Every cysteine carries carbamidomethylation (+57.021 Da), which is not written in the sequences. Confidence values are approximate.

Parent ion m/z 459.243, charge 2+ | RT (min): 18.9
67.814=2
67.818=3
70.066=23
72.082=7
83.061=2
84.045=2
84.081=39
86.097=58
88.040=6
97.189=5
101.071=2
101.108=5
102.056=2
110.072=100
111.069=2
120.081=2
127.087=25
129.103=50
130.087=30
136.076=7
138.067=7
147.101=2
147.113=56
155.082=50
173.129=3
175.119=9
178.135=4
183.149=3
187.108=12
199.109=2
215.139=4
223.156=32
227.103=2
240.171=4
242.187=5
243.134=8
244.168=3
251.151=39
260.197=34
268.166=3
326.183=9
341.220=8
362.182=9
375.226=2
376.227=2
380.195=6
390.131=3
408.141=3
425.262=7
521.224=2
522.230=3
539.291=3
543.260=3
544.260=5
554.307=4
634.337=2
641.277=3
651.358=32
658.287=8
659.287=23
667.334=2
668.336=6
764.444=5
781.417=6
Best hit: HLEYDLK (99%)
PTMs: none | Formula: C42H64N10O13 | Monoisotopic mass: 916.4654 Da | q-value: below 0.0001 | Measured neutral mass: 916.471 Da
Ion assignments: 84.045 is immonium E-H2O | 84.081 is immonium K-NH3 | 86.097 is immonium L/I | 88.040 is immonium D | 101.108 is immonium K | 102.056 is immonium E | 110.072 is immonium H | 129.103 is y(1)-H2O | 130.087 is y(1)-NH3 | 136.076 is immonium Y | 147.113 is y(1) | 215.139 is int LE-CO | 223.156 is a(2) | 242.187 is y(2)-H2O | 243.134 is int LE | 251.151 is b(2) | 260.197 is y(2) | 362.182 is b(3)-H2O | 375.226 is y(3) | 380.195 is b(3) | 390.131 is int EYD-H2O | 408.141 is int EYD | 521.224 is int LEYD | 543.260 is b(4) | 658.287 is b(5) | 667.334 is y(5)

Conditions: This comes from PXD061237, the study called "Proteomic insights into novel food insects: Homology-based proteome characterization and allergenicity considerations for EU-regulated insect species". Sample details: material: dried whole insect powder. The digest was prepared with trypsin. MS instrument: Q Exactive HF.